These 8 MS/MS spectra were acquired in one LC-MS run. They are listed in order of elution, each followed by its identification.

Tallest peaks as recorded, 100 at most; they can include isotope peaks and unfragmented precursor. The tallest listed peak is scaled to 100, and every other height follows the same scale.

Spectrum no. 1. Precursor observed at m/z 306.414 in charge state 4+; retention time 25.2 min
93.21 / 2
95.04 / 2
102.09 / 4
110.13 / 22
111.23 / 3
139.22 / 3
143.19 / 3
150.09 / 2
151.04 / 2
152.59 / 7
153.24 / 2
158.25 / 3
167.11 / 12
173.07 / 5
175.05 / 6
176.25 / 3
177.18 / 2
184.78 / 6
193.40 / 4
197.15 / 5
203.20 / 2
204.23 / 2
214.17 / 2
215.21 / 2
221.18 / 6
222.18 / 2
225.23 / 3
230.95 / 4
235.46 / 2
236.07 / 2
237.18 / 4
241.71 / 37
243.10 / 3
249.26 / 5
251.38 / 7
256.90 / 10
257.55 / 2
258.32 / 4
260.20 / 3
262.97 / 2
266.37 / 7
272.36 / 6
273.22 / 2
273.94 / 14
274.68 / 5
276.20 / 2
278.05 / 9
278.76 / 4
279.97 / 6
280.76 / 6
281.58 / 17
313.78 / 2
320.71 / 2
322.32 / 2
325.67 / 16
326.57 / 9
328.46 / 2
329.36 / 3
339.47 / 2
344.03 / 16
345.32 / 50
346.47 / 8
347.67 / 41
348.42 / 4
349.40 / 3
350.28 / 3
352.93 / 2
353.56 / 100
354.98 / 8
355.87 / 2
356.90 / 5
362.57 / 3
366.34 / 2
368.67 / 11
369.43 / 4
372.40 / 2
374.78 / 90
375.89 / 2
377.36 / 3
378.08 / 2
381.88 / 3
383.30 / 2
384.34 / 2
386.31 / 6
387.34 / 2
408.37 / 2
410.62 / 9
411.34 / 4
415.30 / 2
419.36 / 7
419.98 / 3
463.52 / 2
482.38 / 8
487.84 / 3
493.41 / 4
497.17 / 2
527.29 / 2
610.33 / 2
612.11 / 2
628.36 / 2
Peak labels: y9 3+ = 374.78, y3 = 345.32, y4 2+ = 241.71, imm(H) = 110.13, y8 3+ = 325.67, y6 2+ = 354.98, y4 = 482.38, b3 = 386.31, b5 = 628.36
Plausible peptides:
1) TM(ox)HELIHGLR [0.99]
Protein's organism: Sus scrofa; Measured neutral mass: 1221.627 Da

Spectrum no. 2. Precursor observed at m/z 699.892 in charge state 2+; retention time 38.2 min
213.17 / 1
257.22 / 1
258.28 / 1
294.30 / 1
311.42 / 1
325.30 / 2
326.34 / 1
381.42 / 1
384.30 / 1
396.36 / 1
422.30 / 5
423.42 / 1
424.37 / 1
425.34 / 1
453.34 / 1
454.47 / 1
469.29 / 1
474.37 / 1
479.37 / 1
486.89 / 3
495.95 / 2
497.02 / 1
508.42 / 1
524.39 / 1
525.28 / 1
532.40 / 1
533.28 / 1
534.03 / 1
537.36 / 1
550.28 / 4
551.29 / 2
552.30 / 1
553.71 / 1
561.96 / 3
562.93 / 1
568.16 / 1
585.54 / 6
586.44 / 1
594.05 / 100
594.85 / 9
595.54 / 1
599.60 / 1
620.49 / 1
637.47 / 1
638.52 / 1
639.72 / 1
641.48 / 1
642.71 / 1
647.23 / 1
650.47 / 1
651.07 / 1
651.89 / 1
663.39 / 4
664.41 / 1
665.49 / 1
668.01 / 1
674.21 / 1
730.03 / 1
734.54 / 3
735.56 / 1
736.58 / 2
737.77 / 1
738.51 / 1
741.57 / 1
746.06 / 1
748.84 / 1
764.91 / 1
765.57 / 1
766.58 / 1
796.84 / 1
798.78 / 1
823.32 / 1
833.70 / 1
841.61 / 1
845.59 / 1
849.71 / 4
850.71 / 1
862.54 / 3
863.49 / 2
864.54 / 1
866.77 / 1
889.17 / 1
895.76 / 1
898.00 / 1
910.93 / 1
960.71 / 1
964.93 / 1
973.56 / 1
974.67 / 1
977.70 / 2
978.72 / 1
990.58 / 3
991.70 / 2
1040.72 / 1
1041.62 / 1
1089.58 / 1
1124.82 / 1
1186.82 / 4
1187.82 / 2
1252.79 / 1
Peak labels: y10 2+ = 594.05, y3 = 422.30, y10 = 1186.82, y5 = 663.39, y4 = 550.28, b8 = 849.71, y7 = 862.54, y8 = 990.58, y6 = 734.54, y8 2+ = 495.95, y10 isotope = 1187.82, y8 isotope = 991.70, y7 isotope = 863.49, y4 isotope = 551.29, y5 isotope = 664.41, y6 isotope = 735.56, y3 isotope = 423.42, b8 isotope = 850.71
Plausible peptides:
1) VIPVQQAIQM(ox)QK [0.99]
Protein's organism: Sus scrofa; Measured neutral mass: 1397.769 Da

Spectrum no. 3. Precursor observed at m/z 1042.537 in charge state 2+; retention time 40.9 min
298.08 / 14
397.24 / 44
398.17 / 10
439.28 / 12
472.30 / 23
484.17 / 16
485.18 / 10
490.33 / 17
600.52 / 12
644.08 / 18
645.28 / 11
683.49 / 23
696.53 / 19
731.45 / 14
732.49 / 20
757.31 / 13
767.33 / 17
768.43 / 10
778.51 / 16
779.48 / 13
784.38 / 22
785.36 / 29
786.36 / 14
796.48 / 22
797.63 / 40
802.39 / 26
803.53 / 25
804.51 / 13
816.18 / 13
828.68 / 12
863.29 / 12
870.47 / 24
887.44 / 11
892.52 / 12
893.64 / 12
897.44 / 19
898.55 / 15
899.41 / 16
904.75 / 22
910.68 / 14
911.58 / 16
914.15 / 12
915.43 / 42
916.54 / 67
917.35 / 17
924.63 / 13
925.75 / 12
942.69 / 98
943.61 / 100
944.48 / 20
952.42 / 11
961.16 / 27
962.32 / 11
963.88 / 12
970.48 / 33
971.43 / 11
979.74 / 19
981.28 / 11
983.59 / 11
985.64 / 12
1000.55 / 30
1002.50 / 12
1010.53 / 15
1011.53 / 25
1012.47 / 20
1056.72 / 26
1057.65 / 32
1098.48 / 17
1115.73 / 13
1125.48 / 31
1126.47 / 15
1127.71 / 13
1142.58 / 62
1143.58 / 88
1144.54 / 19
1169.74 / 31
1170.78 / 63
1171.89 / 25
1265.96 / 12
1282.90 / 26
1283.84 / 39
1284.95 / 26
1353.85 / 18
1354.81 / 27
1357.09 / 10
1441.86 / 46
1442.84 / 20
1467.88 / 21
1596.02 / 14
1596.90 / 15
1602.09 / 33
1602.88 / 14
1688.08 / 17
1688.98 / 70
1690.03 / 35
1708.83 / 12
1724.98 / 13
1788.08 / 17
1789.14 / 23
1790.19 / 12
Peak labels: y8 = 942.69, b10 = 1142.58, b3 = 397.24, b8 = 915.43, y10 = 1169.74, y11 = 1282.90, b7 = 802.39, y9 = 1056.72, b7-H2O = 784.38, b8-H2O = 897.44, y12 = 1353.85, y15 = 1688.08, y4 = 490.33, b4 = 484.17, b9-H2O = 1010.53, y6 or b6 = 731.45, b2 = 298.08, y8-H2O = 924.63, a8 = 887.44, b3 isotope = 398.17
Plausible peptides:
1) C(cam)HVSC(cam)SALLNPNLKETIK [0.99]
Protein's organism: Sus scrofa; Measured neutral mass: 2083.059 Da

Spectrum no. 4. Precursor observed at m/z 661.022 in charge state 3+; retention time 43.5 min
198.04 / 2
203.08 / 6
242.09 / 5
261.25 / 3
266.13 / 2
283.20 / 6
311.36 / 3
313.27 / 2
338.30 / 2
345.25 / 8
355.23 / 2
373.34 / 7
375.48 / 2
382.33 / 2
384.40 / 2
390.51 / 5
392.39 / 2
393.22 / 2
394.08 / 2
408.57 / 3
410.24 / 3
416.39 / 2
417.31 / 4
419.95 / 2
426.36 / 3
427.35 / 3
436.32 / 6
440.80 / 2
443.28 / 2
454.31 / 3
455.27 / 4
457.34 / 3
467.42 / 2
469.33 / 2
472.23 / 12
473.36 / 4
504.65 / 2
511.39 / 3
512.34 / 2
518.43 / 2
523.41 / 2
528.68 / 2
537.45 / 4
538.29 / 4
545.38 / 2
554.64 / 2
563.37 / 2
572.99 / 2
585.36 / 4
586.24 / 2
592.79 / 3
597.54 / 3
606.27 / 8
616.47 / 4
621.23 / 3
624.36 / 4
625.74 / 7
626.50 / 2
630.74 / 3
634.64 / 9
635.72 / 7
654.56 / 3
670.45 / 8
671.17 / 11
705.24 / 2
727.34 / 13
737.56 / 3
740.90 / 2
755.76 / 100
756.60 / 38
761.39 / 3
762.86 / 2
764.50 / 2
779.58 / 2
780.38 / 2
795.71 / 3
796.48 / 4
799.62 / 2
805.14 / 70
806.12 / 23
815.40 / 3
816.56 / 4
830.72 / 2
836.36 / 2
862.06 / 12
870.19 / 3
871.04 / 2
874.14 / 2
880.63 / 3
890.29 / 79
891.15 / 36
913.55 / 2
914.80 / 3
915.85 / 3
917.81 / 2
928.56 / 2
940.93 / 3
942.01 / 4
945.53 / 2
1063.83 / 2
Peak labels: y13 2+ = 755.76, y16 2+ = 890.29, y14 2+ = 805.14, y12 2+ = 727.34, b5 = 472.23, y10 2+ = 634.64, y11 2+ = 670.45, b2 = 203.08, b5 isotope = 473.36, y7 = 880.63, y3 = 416.39
Plausible peptides:
1) TTGLVGLAVC(cam)ETPHERLK [0.99]
Measured neutral mass: 1980.044 Da

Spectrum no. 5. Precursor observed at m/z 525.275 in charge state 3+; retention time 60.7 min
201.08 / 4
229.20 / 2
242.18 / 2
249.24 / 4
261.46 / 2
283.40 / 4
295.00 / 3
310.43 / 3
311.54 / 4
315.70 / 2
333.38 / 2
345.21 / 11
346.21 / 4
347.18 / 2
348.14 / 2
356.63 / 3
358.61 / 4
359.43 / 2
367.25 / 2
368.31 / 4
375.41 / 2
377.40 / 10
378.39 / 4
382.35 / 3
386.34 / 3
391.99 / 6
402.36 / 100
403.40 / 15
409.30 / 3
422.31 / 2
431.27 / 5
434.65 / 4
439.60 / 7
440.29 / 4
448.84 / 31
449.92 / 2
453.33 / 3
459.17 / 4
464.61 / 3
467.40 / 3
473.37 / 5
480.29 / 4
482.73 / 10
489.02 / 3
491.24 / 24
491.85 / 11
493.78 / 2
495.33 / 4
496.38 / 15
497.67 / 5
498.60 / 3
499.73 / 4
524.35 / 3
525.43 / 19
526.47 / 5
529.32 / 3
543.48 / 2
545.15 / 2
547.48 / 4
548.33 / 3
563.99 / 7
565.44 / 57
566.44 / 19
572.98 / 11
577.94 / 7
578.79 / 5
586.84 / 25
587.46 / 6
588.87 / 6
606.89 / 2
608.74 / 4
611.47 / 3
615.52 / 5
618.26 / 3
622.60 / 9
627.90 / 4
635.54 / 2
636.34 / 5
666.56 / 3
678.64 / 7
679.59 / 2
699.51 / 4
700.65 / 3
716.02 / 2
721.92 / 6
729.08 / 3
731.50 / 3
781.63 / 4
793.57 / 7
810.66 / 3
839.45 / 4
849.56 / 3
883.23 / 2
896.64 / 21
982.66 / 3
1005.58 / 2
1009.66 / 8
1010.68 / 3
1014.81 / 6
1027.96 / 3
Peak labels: y4 = 402.36, y5 = 565.44, b8 2+ = 448.84, b10 2+ = 586.84, b8 = 896.64, y5 isotope = 566.44, y4 isotope = 403.40, b9-H2O 2+ or y13 3+ = 496.38, y3 = 345.21, y9 2+ = 482.73, b9 = 1009.66, y7 = 793.57, b5 = 611.47, b9 isotope = 1010.68
Plausible peptides:
1) SGRFYGLDLYGGLR [0.99]
Measured neutral mass: 1572.803 Da

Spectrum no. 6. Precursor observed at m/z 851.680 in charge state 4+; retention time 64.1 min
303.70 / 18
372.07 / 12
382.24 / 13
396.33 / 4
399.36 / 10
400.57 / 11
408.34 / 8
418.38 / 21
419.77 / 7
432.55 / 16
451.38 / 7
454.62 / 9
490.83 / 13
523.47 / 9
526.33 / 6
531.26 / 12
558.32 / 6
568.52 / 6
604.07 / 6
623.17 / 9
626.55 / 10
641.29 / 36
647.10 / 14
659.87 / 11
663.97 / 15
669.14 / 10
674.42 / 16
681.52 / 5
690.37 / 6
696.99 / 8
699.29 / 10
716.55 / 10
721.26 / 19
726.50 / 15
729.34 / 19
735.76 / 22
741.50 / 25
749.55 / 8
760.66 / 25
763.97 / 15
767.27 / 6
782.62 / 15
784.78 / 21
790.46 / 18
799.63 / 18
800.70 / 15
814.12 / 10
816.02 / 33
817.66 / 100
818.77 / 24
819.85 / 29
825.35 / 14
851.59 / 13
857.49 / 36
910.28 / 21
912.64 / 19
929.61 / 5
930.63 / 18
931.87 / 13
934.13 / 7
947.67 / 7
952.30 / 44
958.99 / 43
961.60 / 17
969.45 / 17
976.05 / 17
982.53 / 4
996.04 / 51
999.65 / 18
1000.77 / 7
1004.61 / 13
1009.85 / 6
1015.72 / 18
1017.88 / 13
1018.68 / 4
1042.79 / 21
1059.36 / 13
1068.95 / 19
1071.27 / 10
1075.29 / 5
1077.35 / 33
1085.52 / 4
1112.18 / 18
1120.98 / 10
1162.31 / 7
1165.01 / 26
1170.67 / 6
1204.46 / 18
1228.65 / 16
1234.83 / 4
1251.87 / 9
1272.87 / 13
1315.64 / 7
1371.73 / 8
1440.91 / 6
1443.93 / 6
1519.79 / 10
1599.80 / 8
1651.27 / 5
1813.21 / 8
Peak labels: y8 = 817.66, b19 2+ = 1077.35, y11 = 1165.01, y7 = 760.66, y8 isotope = 818.77, y4 = 418.38, y9-H2O = 912.64, y10-H2O = 999.65, y8-H2O = 799.63, y9 = 930.63, b17 3+ = 647.10, y10 = 1017.88, y5 = 531.26, y12 2+ = 626.55, b20 2+ = 1120.98, b3-H2O = 399.36, y12 = 1251.87, b16 2+ = 934.13, y16 = 1651.27, y10 isotope = 1018.68, y12-NH3 = 1234.83
Plausible peptides:
1) QQC(cam)DNSHKTPFISPLLASQSM(ox)SIGTQIGTLK [0.90]
Measured neutral mass: 3402.691 Da

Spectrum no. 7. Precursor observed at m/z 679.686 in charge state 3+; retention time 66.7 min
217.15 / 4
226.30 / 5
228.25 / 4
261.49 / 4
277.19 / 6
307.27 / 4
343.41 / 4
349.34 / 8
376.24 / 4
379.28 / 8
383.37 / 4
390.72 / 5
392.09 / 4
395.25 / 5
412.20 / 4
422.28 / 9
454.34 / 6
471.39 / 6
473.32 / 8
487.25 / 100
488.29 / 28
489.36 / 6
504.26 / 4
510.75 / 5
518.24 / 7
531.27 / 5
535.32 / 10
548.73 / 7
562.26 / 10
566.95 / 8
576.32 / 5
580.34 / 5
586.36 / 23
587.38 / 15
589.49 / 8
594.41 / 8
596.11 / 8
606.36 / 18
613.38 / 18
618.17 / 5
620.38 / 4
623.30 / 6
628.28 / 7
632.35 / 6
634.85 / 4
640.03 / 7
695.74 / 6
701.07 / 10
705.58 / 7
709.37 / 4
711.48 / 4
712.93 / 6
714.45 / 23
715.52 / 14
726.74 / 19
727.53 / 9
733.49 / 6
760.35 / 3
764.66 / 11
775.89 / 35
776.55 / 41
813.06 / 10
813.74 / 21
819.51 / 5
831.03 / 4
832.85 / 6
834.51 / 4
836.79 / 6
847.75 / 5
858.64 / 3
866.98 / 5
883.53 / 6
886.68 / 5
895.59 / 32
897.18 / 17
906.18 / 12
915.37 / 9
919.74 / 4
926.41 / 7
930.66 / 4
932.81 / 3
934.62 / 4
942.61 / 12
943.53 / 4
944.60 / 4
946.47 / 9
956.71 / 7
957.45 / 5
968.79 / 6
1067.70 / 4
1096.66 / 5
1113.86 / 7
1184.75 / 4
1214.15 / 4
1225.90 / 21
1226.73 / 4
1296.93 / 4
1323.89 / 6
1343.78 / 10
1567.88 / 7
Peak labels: y5 = 487.25, b13 2+ = 775.89, y5 isotope = 488.29, y6 = 586.36, y7 = 714.45, y8 = 813.74, b12 2+ = 726.74, y7 isotope = 715.52, y9 = 942.61, b11 = 1323.89, y17 2+ = 968.79, y13 2+ = 709.37, y9 isotope = 943.53, b5 = 620.38
Plausible peptides:
1) TFEEITRAFEVQVPAGSR [0.90]
Protein's organism: Sus scrofa; Measured neutral mass: 2036.036 Da

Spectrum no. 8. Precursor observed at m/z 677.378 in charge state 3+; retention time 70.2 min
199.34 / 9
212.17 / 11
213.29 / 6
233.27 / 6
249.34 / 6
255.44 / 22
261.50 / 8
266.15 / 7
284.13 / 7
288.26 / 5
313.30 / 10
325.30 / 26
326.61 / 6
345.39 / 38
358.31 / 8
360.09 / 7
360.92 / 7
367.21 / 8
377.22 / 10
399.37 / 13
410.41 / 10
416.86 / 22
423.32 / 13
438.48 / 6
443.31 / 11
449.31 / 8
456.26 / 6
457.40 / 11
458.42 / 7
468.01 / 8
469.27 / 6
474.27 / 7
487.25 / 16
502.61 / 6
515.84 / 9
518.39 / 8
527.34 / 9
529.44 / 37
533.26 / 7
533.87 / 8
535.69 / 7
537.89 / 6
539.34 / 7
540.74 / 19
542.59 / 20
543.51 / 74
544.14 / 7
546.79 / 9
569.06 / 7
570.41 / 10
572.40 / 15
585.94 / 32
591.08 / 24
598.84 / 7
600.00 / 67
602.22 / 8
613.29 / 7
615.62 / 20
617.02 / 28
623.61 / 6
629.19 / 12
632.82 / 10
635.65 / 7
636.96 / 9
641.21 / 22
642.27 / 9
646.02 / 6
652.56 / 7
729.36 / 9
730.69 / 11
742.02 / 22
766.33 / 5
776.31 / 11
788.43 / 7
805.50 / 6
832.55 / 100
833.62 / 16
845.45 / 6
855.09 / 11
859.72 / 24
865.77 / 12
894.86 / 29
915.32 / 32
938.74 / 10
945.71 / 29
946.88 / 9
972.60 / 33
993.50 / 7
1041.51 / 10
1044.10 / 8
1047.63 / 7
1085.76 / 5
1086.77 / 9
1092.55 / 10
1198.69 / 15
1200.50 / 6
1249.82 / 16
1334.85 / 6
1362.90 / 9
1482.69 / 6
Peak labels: y7 = 832.55, b11 2+ = 543.51, b12 2+ = 600.00, y3 = 345.39, y8 = 945.71, y15 2+ = 859.72, y7 2+ = 416.86, y7 isotope = 833.62, y5 = 572.40, b12 = 1198.69, b6 = 457.40, y9 = 1092.55, b10 = 938.74, b4 = 313.30, y9 2+ = 546.79, y8 isotope = 946.88, b7 = 613.29, b11 = 1085.76
Plausible peptides:
1) AGLAGSRDPLFIYPNIIGR [0.99]
Measured neutral mass: 2029.112 Da

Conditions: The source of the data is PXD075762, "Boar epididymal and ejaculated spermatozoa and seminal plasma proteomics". Material from Sus scrofa domesticus was analysed. Conditions of this sample: strain: Pietrain; material: epididymal spermatozoa; health: mature fertile; fraction: gel band 18; extract: SDS extraction, SDS-PAGE in-gel tryptic digest. Enzymatic digestion was performed using trypsin. Which instrument and fragmentation? LTQ Orbitrap Velos and CID. Fragments were measured at unit resolution, so match them within 0.5 m/z.